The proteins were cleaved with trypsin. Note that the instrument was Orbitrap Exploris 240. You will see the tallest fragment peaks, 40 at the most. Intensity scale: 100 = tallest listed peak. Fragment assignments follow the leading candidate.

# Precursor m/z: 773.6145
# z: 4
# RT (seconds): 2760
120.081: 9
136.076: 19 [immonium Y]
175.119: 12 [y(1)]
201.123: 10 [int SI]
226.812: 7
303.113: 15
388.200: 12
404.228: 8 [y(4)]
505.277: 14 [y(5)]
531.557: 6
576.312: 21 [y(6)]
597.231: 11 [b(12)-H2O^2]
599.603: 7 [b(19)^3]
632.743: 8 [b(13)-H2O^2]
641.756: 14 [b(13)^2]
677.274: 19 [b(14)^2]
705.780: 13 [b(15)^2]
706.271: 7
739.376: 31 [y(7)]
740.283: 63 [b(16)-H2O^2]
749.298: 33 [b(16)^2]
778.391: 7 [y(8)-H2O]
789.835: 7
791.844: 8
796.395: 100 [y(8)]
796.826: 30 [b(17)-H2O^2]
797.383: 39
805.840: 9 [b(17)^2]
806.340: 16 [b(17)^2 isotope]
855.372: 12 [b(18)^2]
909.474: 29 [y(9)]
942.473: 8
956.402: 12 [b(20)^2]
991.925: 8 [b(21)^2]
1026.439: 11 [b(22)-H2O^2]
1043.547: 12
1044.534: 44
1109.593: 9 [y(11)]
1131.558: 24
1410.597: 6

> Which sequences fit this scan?
DDDGHGTHTSSTAAGSIVSDASLLGYATGTAR
Reliability: 99%

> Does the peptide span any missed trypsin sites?
None were missed.

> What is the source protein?
Subtilisin-like protease (OLEA9_A107347, A0A8S0TEQ9), residues 214 to 245; it is shared, with other genes numbering 1.